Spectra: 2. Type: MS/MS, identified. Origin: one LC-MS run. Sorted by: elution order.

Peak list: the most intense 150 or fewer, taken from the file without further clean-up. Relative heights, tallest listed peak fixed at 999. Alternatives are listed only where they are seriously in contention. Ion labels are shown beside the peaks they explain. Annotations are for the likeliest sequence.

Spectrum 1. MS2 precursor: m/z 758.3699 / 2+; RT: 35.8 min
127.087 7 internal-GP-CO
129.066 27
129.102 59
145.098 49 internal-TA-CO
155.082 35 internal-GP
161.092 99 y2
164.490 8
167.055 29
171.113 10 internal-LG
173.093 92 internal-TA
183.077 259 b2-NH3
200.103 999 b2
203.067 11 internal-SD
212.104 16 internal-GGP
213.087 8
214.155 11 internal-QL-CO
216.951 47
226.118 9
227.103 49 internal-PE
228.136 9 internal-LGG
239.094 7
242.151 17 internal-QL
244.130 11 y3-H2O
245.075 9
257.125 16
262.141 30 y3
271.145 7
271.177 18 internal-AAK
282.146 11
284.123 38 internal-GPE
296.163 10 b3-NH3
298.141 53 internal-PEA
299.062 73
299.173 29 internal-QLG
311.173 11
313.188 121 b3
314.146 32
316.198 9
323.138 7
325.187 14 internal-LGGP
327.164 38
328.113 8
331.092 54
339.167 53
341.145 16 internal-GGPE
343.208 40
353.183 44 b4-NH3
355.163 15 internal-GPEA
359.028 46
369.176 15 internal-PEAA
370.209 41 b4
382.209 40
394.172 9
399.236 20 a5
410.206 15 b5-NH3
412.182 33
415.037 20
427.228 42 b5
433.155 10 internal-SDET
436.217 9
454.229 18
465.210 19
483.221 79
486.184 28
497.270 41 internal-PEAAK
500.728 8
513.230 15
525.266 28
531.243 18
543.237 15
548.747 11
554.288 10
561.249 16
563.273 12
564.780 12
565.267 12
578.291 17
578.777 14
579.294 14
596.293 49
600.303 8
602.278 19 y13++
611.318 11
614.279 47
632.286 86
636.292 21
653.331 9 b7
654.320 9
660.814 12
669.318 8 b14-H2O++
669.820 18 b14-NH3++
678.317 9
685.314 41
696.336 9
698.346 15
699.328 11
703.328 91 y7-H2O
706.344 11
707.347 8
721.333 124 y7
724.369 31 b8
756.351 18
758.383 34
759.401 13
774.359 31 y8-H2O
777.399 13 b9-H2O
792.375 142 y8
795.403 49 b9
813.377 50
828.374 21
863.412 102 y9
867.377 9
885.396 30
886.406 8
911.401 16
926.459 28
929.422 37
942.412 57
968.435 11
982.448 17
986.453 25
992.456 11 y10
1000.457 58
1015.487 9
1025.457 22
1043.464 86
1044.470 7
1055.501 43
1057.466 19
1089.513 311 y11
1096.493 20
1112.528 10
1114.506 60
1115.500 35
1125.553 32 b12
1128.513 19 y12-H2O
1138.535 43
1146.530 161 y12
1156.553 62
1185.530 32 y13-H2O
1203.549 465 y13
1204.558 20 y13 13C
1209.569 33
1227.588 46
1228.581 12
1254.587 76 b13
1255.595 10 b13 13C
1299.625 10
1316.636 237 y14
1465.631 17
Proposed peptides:
1) AQLGGPEAAKSDETAA 99%
Organism: Homo sapiens

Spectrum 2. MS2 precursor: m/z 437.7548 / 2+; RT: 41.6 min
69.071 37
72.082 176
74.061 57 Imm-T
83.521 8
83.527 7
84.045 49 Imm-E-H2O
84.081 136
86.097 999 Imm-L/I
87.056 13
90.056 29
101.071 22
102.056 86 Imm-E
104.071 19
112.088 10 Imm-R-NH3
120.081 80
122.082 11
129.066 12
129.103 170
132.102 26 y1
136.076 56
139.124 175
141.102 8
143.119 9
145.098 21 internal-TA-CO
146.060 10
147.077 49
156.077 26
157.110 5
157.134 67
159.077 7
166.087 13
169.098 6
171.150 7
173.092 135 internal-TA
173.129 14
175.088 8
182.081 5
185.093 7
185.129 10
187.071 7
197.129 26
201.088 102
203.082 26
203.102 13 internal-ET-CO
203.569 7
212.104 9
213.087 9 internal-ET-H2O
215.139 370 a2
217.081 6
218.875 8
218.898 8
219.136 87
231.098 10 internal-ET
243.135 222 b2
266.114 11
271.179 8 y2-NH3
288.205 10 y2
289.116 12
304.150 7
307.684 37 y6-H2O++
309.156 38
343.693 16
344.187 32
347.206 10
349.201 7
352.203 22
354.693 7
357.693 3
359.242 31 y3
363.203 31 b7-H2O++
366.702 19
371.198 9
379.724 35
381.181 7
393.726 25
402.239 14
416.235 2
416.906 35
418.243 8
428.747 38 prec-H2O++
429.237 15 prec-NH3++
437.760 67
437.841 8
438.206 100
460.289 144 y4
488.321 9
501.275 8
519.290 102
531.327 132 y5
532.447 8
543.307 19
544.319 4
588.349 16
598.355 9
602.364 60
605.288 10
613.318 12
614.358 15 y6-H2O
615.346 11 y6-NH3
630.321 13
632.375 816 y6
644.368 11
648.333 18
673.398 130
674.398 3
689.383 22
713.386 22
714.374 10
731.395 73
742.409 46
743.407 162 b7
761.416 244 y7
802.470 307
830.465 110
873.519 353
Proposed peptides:
1) IETATARI 99%
Organism: Homo sapiens

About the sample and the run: Organism: Homo sapiens. Recorded for this sample: extract: MHC class I immunoprecipitated peptides. Keep in mind that nobody digested this sample with a protease before measuring it. The peptides were measured on orbitrap.